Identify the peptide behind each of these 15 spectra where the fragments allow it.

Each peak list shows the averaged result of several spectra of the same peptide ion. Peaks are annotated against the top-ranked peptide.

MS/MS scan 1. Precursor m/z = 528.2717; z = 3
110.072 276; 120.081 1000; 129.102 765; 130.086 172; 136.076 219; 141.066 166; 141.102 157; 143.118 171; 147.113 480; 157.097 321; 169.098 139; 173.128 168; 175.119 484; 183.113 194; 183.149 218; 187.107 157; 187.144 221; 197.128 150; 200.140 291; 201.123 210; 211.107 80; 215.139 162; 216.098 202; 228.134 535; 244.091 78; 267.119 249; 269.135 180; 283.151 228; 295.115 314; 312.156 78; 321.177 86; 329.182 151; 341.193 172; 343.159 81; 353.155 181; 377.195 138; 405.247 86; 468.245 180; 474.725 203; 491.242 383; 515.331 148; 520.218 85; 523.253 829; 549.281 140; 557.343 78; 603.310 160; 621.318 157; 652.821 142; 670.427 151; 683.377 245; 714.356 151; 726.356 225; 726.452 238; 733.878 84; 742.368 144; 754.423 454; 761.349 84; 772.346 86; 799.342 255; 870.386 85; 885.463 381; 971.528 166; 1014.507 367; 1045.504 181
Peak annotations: y1 = 147.11, y3 = 341.19, y6 = 683.38, y7 = 754.42, y8 = 885.46, y9 = 1014.51, y12 2+ = 621.32, y16 2+ = 742.37, b2 = 157.10, y1-NH3 = 130.09, a2 = 129.10, int GGL = 228.13, imm(H) = 110.07
Peptide call: VGGGAGGLEMATQLGHK, very high
Protein's organism: Escherichia coli

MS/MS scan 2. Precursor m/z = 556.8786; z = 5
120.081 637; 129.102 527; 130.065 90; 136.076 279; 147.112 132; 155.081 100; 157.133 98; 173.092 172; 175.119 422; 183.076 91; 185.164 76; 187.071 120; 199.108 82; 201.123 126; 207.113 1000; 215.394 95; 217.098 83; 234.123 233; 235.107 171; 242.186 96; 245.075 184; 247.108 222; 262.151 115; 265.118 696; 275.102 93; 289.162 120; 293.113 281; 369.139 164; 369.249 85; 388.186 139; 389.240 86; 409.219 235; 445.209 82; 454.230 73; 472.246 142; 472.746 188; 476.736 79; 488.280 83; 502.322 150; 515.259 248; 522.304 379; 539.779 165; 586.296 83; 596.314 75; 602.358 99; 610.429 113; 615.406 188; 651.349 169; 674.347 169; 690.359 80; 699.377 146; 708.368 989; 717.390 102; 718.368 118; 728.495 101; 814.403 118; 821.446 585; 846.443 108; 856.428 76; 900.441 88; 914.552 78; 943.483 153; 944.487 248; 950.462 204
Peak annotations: y1 = 175.12, y2 = 289.16, y4 = 515.26, y5 = 586.30, y6 = 699.38, y7 = 814.40, a2 = 201.12, imm(F) = 120.08
Peptide call: VELDAAAFWRN(deam)VDEIVHDLAPENR, high

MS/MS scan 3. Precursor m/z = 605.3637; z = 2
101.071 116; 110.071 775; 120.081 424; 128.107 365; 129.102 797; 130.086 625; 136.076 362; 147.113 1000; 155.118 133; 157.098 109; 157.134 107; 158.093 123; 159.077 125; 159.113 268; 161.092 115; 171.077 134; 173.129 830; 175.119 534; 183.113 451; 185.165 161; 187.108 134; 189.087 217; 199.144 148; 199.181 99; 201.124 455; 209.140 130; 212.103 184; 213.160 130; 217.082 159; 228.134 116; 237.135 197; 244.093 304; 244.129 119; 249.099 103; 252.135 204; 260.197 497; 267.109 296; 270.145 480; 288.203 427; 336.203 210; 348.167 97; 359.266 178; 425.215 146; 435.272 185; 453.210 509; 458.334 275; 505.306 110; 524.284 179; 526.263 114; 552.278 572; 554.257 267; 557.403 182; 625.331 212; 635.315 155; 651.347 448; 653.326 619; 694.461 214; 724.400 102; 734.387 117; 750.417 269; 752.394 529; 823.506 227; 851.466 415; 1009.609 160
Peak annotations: y1 = 147.11, y2 = 260.20, y3 = 359.27, y4 = 458.33, y5 = 557.40, y6 = 694.46, y7 = 823.51, y9 = 1009.61, y9 2+ = 505.31, b2 = 201.12, b6 = 653.33, b7 = 752.39, b8 = 851.47, y1-H2O = 129.10, y1-NH3 = 130.09, b2-H2O = 183.11, b3-H2O = 270.15, b6-H2O = 635.32, b7-H2O = 734.39, a2 = 173.13, a6 = 625.33, a7 = 724.40, int SV-CO = 159.11, int TS-CO = 161.09, int TS-H2O = 171.08, int VL-CO = 185.17, int SV = 187.11, int TS = 189.09, int VV = 199.14, int HV-CO = 209.14, int VL = 213.16, int HV = 237.14, int EH-H2O = 249.10, int EH = 267.11, int HVV = 336.20, int HVVV = 435.27, int SVEH = 453.21, imm(H) = 110.07
Peptide call: VTSVEHVVVLK, very high
Protein's organism: Escherichia coli

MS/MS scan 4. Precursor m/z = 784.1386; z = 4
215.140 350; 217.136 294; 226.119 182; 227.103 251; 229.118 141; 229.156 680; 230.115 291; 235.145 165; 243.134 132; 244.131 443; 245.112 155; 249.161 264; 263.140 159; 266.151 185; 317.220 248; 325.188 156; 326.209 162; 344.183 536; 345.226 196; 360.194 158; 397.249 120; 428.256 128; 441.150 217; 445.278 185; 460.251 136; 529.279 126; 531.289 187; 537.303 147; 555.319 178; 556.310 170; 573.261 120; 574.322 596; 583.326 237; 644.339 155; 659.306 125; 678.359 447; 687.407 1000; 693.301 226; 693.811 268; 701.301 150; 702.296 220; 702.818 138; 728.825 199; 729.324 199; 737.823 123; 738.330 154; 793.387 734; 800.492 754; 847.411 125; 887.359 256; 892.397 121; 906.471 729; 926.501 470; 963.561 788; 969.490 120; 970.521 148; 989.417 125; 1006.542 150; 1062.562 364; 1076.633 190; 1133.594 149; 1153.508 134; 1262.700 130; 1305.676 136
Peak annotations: y3 = 317.22, y4 = 445.28, y5 = 574.32, y6 = 687.41, y7 = 800.49, y8 = 963.56, y9 = 1076.63, y11 = 1262.70, b4 = 397.25, b6 = 555.32, y4-NH3 = 428.26, y5-H2O = 556.31, b3-H2O = 266.15, b6-H2O = 537.30, int PIGTFQ = 644.34
Peptide call: VSPIGTFQNTDNGPNEEADALYLIEQLGK, high
Protein's organism: Escherichia coli

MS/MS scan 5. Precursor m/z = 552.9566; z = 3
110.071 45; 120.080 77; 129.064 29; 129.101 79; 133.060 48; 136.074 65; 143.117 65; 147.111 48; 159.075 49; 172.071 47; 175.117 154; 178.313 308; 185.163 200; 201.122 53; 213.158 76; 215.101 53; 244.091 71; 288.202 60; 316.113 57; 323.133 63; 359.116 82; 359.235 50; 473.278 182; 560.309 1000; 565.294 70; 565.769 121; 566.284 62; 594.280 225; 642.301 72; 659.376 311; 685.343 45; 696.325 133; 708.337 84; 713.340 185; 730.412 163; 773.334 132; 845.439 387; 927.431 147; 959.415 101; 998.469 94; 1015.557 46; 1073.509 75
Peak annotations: y1 = 175.12, y2 = 288.20, y3 = 359.24, y4 = 473.28, y5 = 560.31, y6 = 659.38, y7 = 730.41, y8 = 845.44, b2 = 213.16, b6 = 642.30, b7 = 713.34, b9 = 927.43, b10 = 998.47, a2 = 185.16, a7 = 685.34, int VD = 215.10, int QN(deam) = 244.09, int N(deam)EA = 316.11
Peptide call: VIGQN(deam)EAVDAVSNAIR, very high
Protein's organism: Escherichia coli

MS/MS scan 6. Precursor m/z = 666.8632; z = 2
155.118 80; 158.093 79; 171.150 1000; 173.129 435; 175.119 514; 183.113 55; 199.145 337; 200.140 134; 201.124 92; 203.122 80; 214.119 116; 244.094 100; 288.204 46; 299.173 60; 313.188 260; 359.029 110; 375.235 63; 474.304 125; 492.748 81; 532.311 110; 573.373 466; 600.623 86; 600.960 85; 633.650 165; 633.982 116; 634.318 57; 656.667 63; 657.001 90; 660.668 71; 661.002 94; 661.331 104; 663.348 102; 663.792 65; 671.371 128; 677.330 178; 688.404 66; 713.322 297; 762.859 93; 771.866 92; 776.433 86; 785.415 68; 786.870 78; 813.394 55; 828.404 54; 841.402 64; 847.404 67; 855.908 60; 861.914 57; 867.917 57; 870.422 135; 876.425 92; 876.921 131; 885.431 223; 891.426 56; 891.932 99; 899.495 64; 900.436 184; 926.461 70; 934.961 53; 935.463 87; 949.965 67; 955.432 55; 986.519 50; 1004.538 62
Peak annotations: y5 = 532.31, y6 = 663.35, y7 = 776.43, y9 = 1004.54, b2 = 201.12, y9-H2O = 986.52, b2-H2O = 183.11, b8-H2O = 870.42, a2 = 173.13
Peptide call: TVQDLLMSANIK, high

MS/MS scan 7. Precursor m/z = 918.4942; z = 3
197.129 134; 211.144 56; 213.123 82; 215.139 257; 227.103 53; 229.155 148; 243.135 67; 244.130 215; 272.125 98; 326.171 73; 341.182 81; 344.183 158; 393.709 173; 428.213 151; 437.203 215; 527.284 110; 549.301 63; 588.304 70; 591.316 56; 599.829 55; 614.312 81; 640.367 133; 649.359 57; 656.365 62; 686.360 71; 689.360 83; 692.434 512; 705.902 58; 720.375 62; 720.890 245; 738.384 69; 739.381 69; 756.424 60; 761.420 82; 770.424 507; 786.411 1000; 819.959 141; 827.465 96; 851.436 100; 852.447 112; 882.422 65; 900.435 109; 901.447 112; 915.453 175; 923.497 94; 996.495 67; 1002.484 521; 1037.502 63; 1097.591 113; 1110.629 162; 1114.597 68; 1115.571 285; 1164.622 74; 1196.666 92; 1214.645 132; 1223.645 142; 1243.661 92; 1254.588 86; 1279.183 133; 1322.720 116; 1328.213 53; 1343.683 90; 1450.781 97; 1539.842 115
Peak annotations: y7 = 689.36, y8 = 786.41, y8 2+ = 393.71, y9 = 915.45, y10 = 1002.48, y11 = 1115.57, y12 = 1214.65, y13 = 1343.68, y22 2+ = 1164.62, y24 2+ = 1243.66, y25 2+ = 1279.18, b2 = 197.13, b6 = 527.28, b7 = 614.31, b11 = 1097.59, b11 2+ = 549.30, b12 = 1196.67, b13 2+ = 649.36, b14 2+ = 705.90, b15 = 1539.84, b15 2+ = 770.42, b16 2+ = 819.96, y14-NH3 2+ = 720.38, b15-H2O 2+ = 761.42, int TL = 215.14, int EP = 227.10, int LE = 243.14, int TLE-H2O = 326.17, int TLE = 344.18, int PAGTT = 428.21
Peptide call: VPAGTTSVDRLVTLEVLSEPGASAIDR, very high

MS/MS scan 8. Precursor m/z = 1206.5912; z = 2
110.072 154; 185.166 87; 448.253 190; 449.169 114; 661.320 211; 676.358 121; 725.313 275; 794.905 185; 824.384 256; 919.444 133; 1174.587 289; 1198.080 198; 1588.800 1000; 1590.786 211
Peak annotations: y4 = 448.25, y6 = 676.36, y8 = 919.44, y15 = 1588.80, y15 2+ = 794.91, b6 = 725.31, b7 = 824.38, b6-CH4SO = 661.32, a2 = 185.17, parent-CH4SO 2+ = 1174.59, parent-NH3 2+ = 1198.08, int DSM(ox)V = 449.17
Peptide call: VLYDSM(ox)VPAGPFSIQDLDSSVR, low

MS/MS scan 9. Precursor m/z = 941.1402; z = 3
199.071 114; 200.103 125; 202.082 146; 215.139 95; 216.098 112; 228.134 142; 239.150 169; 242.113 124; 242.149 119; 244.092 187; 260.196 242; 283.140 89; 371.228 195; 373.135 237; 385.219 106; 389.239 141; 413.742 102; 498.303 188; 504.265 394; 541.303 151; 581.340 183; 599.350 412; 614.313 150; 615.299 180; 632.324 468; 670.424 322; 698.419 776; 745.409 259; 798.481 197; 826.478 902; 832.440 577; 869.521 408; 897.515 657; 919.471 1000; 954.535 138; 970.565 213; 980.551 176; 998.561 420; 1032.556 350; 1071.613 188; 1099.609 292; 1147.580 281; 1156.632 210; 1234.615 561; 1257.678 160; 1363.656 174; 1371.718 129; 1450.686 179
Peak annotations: y2 = 260.20, y3 = 389.24, y4 = 504.27, y5 = 632.32, y6 = 745.41, y7 = 832.44, y8 = 919.47, y9 = 1032.56, y10 = 1147.58, y11 = 1234.62, y12 = 1363.66, y13 = 1450.69, b3 = 385.22, b4 = 498.30, b5 = 599.35, b6 = 698.42, b7 = 826.48, b7 2+ = 413.74, b8 = 897.52, b9 = 998.56, b10 = 1099.61, b11 = 1156.63, b12 = 1257.68, b13 = 1371.72, y3-H2O = 371.23, y5-H2O = 614.31, y5-NH3 = 615.30, b2-NH3 = 239.15, b5-H2O = 581.34, b9-H2O = 980.55, b10-H2O 2+ = 541.30, a6 = 670.42, a7 = 798.48, a8 = 869.52, a9 = 970.57, a10 = 1071.61, int QA = 200.10, int NS = 202.08, int LT = 215.14, int TN = 216.10, int VQ = 228.13, int IQ = 242.15, int QD = 244.09, int QDE = 373.14
Peptide call: VRELTVQATTGTNSESDLSSIQDEIK, very high
Protein's organism: Escherichia coli

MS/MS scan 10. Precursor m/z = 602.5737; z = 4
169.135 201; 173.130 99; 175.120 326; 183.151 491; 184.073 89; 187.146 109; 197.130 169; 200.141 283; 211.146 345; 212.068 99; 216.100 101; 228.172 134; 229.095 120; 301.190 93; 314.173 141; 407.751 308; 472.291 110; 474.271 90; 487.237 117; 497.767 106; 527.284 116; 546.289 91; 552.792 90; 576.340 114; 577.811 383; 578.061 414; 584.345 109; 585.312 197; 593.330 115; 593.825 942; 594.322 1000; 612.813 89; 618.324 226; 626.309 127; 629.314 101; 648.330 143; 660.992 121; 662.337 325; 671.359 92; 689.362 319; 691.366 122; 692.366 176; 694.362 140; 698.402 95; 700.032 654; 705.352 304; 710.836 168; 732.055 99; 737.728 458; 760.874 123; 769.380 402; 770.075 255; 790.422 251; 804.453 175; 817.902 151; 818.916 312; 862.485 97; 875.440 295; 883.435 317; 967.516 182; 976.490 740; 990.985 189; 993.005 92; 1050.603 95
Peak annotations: y5 = 576.34, y6 = 691.37, y7 = 804.45, y8 = 967.52, y9 2+ = 552.79, y16 3+ = 629.31, y17 2+ = 993.01, y17 3+ = 662.34, y18 3+ = 700.03, y19 3+ = 737.73, y20 3+ = 770.08, y20 4+ = 577.81, b2 = 197.13, a2 = 169.14, int TKA = 301.19, y20 4+ M+1 = 578.06
Peptide call: VPLIVGRNPNNEHYLDTKAEK, very high
Protein's organism: Escherichia coli

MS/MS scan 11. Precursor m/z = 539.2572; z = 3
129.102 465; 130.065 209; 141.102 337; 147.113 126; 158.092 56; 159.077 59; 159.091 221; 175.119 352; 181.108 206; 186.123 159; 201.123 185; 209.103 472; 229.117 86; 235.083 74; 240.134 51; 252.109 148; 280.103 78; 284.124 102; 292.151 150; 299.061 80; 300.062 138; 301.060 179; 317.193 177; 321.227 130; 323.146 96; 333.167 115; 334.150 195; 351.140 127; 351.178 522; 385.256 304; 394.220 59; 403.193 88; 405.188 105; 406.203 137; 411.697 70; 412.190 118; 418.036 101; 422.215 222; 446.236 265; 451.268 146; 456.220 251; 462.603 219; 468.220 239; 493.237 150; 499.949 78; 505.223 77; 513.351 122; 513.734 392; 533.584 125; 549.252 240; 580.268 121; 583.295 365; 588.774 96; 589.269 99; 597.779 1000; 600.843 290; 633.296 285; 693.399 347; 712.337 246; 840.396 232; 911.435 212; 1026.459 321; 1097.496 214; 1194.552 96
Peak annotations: y1 = 175.12, y3 = 317.19, y4 = 446.24, y5 = 583.30, y5 2+ = 292.15, y6 = 712.34, y7 = 840.40, y8 = 911.44, y8 2+ = 456.22, y9 = 1026.46, y9 2+ = 513.73, y10 = 1097.50, y10 2+ = 549.25, y11 = 1194.55, y11 2+ = 597.78, y12 2+ = 633.30, y13 3+ = 468.22, b3 = 351.18, b4 = 422.22, y1-NH3 = 158.09, y7-H2O 2+ = 411.70, y7-NH3 2+ = 412.19, y9-NH3 2+ = 505.22, y11-H2O 2+ = 588.77, y11-NH3 2+ = 589.27, b3-H2O = 333.17, b3-NH3 = 334.15, b4-NH3 = 405.19, a2 = 186.12, a4 = 394.22, parent-NH3 3+ = 533.58, int HA-CO = 181.11, int HA = 209.10, int APA = 240.13, int NH = 252.11, int PAN(deam) = 284.12, int NHA = 323.15
Peptide call: VNHAPAN(deam)AQEHEAAR, very high
Protein's organism: Escherichia coli

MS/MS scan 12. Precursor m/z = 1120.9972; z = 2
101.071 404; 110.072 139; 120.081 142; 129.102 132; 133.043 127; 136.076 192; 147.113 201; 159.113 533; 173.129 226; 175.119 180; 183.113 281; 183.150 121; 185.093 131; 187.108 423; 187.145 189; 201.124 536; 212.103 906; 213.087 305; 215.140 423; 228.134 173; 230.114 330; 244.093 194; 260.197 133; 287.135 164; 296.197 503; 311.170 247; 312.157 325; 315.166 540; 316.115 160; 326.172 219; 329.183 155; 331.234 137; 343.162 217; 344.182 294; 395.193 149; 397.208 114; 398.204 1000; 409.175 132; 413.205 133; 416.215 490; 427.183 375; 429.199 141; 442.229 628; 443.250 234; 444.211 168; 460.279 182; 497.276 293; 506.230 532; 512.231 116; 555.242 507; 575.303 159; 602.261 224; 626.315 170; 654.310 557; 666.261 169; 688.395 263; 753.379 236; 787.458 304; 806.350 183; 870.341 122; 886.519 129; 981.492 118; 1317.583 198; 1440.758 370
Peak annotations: y1 = 147.11, y3 = 409.18, y4 = 506.23, y5 = 666.26, y7 = 870.34, b2 = 201.12, b4 = 443.25, y1-H2O = 129.10, y4-CH4SO = 442.23, y5-CH4SO = 602.26, y7-CH4SO = 806.35, y12-CH4SO = 1317.58, b2-H2O = 183.11, b3-H2O = 296.20, a2 = 173.13, imm(F) = 120.08, imm(C(cam)) = 133.04
Peptide call: VTLELSGC(cam)PIDAN(deam)GFC(cam)PM(ox)DK, high

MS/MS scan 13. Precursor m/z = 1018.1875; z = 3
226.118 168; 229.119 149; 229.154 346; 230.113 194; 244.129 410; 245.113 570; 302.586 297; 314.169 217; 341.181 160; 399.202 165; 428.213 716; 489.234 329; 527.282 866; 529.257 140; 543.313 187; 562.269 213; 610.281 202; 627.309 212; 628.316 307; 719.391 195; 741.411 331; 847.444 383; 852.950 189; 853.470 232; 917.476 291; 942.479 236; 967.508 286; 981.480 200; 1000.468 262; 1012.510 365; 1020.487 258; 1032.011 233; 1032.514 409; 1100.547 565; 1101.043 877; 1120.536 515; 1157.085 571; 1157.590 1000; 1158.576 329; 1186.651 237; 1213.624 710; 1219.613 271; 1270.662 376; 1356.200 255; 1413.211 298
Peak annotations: y7 = 719.39, y8 = 847.44, y11 = 1120.54, y12 = 1219.61, y18 2+ = 981.48, y19 2+ = 1032.01, y20 2+ = 1100.55, y21 2+ = 1157.09, y22 2+ = 1213.62, b2 = 229.12, b6 = 627.31, b8 = 853.47, b15 2+ = 852.95, b16 2+ = 917.48, b6-NH3 = 610.28, b21-H2O 2+ = 1158.58, parent-NH3 3+ = 1012.51, int NGNI = 399.20, y19 2+ M+1 = 1032.51, y20 2+ M+1 = 1101.04, y21 2+ M+1 = 1157.59
Peptide call: VENGNIILHTNRTLEEVTGDQMGVTGVR, high
Protein's organism: Escherichia coli

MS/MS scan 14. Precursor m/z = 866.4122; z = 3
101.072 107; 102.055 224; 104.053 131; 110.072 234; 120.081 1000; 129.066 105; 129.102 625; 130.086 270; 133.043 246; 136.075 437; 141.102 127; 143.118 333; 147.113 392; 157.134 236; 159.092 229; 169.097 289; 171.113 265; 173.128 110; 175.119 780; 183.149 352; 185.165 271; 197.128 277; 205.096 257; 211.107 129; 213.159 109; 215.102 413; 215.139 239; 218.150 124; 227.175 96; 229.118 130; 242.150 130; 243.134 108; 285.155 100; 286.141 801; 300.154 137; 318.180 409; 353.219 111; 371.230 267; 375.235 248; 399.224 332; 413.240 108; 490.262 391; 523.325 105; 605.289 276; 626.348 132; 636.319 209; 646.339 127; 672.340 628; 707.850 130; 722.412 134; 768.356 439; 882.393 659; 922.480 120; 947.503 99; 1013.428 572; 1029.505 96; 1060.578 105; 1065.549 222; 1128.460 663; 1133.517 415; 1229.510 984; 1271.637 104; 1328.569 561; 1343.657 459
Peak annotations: y1 = 175.12, y3 = 375.24, y4 = 490.26, y5 = 605.29, y6 = 768.36, y7 = 882.39, y8 = 1013.43, y9 = 1128.46, y10 = 1229.51, y11 = 1328.57, b2 = 215.10, b3 = 286.14, b4 = 399.22, b6 = 626.35, b7-NH3 = 722.41, a4 = 371.23, int GA-CO = 101.07, int GA = 129.07, int LG-CO = 143.12, int LG = 171.11, int IV-CO = 185.17, int IV = 213.16, int IL = 227.18, int LGA = 242.15, int NLG = 285.16, int DAI = 300.15, int DAIL = 413.24, imm(E) = 102.06, imm(M) = 104.05, imm(C(cam)) = 133.04, imm(Y) = 136.08
Peptide call: VDAILNLGAEC(cam)IVTDMNYDDTVR, very high
Protein's organism: Escherichia coli

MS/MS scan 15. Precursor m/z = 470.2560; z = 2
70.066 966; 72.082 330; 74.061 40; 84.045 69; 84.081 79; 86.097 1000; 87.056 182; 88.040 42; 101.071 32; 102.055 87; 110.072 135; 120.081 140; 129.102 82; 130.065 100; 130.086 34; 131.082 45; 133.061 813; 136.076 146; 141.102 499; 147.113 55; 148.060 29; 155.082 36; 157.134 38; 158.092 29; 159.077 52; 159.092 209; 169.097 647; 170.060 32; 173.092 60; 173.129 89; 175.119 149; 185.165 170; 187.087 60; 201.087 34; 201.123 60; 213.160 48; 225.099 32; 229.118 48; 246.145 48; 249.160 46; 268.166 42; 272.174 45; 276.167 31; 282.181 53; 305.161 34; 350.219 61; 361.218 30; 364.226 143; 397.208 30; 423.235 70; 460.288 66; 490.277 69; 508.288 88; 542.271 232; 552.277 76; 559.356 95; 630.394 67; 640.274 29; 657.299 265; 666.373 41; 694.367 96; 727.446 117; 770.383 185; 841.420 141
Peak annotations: y1 = 133.06, y2 = 246.15, b2 = 213.16, b3 = 350.22, b5 = 508.29, b6 = 694.37, y2-NH3 = 229.12, b5-H2O = 490.28, a2 = 185.17, a6 = 666.37, imm(V) = 72.08, imm(L/I) = 86.10, imm(N) = 87.06, imm(H) = 110.07, imm(W) = 159.09
Peptide call: VLHSAWLN, very high
Protein's organism: Escherichia coli

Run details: Species of origin: Escherichia coli. MS/MS fragmentation: HCD.